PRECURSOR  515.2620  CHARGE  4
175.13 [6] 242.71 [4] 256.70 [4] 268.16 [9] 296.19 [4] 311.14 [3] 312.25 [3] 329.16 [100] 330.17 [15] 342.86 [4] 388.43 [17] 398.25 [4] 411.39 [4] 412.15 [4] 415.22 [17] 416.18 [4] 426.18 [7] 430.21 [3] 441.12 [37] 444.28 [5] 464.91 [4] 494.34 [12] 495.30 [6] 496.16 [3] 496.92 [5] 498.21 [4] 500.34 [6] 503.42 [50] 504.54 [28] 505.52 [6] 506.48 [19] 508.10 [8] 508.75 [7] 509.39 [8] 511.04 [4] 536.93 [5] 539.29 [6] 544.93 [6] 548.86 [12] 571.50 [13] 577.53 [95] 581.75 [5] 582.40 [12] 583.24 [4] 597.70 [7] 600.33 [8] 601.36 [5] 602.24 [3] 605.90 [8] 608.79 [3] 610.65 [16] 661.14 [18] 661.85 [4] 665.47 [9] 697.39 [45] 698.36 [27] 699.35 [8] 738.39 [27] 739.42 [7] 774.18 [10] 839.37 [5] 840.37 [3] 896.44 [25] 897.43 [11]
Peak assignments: {"175.13": "y1", "268.16": "b2", "329.16": "y3", "388.43": "y10 3+", "415.22": "b3", "416.18": "b3 M+1", "426.18": "y4-H2O", "441.12": "y12 3+", "444.28": "y4", "494.34": "b4-H2O", "548.86": "y15 3+", "577.53": "b15 3+", "581.75": "y10 2+", "600.33": "y5", "610.65": "y11 2+", "661.14": "y12 2+", "738.39": "b6", "739.42": "b6 M+1", "774.18": "y14 2+", "839.37": "b7", "840.37": "b7 M+1", "896.44": "b8", "897.43": "b8 M+1"}
Interpretation: [Gln->pyro-Glu]-QRFPPETGHPSLQRDGPR
Assignment confidence: confident, 99%
PTMs: cyclisation to pyroglutamate on the N-terminus
Chemical formula: C89H136N30O27
Monoisotopic mass: 2057.0191 Da
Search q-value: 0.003
Organism: Mus musculus
Precursor neutral mass: 2057.019 Da
Order taken from the database: Q1-R2, P5-E6, H9-Q13, G16-P17

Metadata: Species sampled: Mus musculus. Sample conditions: material: purified recombinant protein (ISM1-His); genotype: recombinant His-tagged Ism1; method: LC-MS, 6220 time-of-flight. Digestion: trypsin. Fragmentation was done with CID. Fragment tolerance: 0.5 m/z.